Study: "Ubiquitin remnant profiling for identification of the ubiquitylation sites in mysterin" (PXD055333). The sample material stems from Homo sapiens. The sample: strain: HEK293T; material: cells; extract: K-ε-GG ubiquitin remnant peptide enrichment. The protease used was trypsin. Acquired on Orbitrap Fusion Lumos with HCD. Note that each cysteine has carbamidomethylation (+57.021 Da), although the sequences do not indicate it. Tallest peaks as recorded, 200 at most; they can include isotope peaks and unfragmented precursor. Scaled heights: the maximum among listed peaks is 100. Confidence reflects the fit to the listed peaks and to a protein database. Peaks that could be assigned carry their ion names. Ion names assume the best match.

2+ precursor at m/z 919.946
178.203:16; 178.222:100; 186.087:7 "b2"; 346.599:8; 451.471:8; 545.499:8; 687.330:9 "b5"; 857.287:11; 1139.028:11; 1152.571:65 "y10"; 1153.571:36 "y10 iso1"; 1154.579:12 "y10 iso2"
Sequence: GQMQK(gg)PFEDASFALR (low, 60%) or something else (low, 40%)
Precursor neutral mass: 1837.877 Da